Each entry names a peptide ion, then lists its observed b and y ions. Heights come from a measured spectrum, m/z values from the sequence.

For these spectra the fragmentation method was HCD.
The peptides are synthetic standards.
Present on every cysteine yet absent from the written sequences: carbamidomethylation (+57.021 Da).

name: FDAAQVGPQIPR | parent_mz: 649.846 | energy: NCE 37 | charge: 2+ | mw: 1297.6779
Peak m/z,I,assignment
175.119,7,y1
263.103,65,b2
272.172,36,y2
334.140,45,b3
385.256,6,y3
405.177,9,b4
513.314,2,y4
533.235,4,b5
610.367,28,y5
632.304,1,b6
667.389,100,y6
766.457,50,y7
894.516,25,y8
965.553,13,y9
1036.590,7,y10
1151.617,3,y11

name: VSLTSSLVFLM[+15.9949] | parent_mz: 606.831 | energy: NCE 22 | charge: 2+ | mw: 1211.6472
Peak m/z,I,assignment
166.053,95,y1
187.108,7,b2
279.137,64,y2
300.192,3,b3
401.239,11,b4
426.206,100,y3
488.271,5,b5
525.274,35,y4
575.304,3,b6
638.358,11,y5
688.388,22,b7
725.390,7,y6
787.456,26,b8
812.422,13,y7
913.470,14,y8
934.524,25,b9
1026.554,8,y9
1047.609,18,b10

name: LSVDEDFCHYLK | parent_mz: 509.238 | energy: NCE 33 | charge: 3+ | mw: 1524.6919
Peak m/z,I,assignment
147.113,72,y1
201.123,73,b2
260.197,32,y2
423.260,33,y3
434.213,17,y6^2+
491.726,22,y7^2+
556.247,26,y8^2+
560.319,38,y4
613.761,100,y9^2+
663.295,33,y10^2+
706.811,46,y11^2+
720.350,40,y5
867.418,41,y6
982.445,51,y7
1111.488,38,y8
1226.515,100,y9
1266.510,4,b10

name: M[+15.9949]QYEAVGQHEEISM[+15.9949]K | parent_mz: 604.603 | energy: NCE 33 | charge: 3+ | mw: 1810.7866
Peak m/z,I,assignment
147.113,46,y1
276.101,100,b2
294.148,26,y2
381.180,55,y3
439.165,43,b3
445.208,55,y7^2+
494.264,21,y4
509.237,13,y8^2+
537.748,85,y9^2+
568.207,10,b4
587.282,49,y10^2+
622.801,76,y11^2+
623.307,63,y5
639.244,12,b5
659.772,6,b11^2+
687.322,46,y12^2+
738.313,4,b6
752.349,37,y6
759.830,5,b13^2+
768.854,57,y13^2+
832.883,2,y14^2+
889.408,36,y7
1017.467,4,y8
1074.488,38,y9
1173.557,5,y10
1244.594,9,y11
1373.637,3,y12

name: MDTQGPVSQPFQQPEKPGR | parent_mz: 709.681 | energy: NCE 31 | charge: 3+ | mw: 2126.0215
Peak m/z,I,assignment
175.119,30,y1
247.075,67,b2
329.193,82,y3
342.195,18,y6^2+
348.122,21,b3
457.288,24,y4
470.254,9,y8^2+
533.202,9,b5
592.315,73,y10^2+
656.344,15,y11^2+
683.383,100,y6
699.860,36,y12^2+
749.394,9,y13^2+
797.920,64,y14^2+
811.442,42,y7
826.431,100,y15^2+
890.460,12,y16^2+
939.501,24,y8
998.498,9,y18^2+
1086.569,9,y9
1183.622,91,y10

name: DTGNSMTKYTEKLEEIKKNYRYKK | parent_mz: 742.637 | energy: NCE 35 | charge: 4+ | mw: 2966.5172
Peak m/z,I,assignment
147.113,37,y1
217.082,61,b2
275.208,7,y2
388.146,10,b4
436.243,7,y6^2+
438.271,8,y3
475.178,8,b5
500.290,25,y7^2+
564.338,17,y8^2+
594.372,10,y4
620.880,30,y9^2+
685.401,16,y10^2+
711.728,8,y16^3+
749.922,35,y11^2+
754.427,15,y17^3+
757.436,26,y5
788.109,23,y18^3+
806.464,54,y12^2+
831.789,9,y19^3+
860.800,22,y20^3+
870.512,37,y13^2+
871.478,100,y6
898.814,9,y21^3+
917.821,36,y22^3+
935.033,31,y14^2+
985.557,53,y15^2+
999.573,80,y7
1067.089,67,y16^2+
1127.668,43,y8
1131.136,19,y17^2+
1181.660,19,y18^2+
1240.752,8,y9

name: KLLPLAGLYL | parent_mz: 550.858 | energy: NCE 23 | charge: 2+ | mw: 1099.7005
Peak m/z,I,assignment
132.102,35,y1
242.186,3,b2
295.165,73,y2
347.237,4,b7^2+
355.270,40,b3
403.779,17,b8^2+
408.249,2,y3
465.271,4,y4
485.310,16,b9^2+
536.308,4,y5
565.407,6,b5
636.444,13,b6
693.466,20,b7
746.445,40,y7
806.550,100,b8
859.529,3,y8
969.613,44,b9